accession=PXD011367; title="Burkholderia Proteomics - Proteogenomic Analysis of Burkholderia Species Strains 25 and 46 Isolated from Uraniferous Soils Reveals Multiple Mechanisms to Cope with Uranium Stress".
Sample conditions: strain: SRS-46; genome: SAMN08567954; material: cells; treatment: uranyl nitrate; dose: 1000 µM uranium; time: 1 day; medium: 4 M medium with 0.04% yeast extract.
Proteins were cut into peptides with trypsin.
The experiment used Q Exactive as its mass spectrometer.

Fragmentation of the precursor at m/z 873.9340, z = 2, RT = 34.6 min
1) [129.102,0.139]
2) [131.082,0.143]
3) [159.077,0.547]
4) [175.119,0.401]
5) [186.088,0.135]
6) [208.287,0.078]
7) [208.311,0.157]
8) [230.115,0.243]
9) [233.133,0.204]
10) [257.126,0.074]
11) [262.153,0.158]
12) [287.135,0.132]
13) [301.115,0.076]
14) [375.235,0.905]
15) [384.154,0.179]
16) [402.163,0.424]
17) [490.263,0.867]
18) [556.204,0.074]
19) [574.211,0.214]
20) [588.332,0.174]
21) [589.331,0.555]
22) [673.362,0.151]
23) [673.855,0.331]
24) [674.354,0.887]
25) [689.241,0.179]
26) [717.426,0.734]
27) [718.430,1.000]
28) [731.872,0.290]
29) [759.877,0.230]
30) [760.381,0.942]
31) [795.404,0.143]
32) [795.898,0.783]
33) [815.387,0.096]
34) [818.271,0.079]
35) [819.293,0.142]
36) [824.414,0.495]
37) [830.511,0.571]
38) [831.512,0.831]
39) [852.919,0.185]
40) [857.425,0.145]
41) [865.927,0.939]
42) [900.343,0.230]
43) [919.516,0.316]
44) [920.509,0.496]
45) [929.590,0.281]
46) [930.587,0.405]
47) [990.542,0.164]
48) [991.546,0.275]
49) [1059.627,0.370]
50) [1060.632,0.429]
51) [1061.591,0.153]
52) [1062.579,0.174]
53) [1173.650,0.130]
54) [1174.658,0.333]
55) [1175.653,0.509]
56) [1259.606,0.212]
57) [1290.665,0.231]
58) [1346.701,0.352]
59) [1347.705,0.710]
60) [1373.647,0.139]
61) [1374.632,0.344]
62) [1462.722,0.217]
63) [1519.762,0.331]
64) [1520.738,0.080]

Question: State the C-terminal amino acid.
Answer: R, that is, arginine.

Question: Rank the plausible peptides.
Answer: TGAGDGDDEVIKVDLSR
Reliability: 0.99
Close rivals: none found

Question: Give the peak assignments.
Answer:
175.12,y1
262.15,y2
375.24,y3
490.26,y4
589.33,y5
717.43,y6
830.51,y7
1173.65,y10
159.08,b2
230.12,b3
287.14,b4
402.16,b5
574.21,b7
689.24,b8
384.15,b5-H2O
556.20,b7-H2O
131.08,a2
186.09,GAG internal
301.12,GAGD internal

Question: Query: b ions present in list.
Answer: b2, b3, b4, b5, b7 and b8.

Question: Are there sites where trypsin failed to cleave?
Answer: Count: 1. Location: after K12.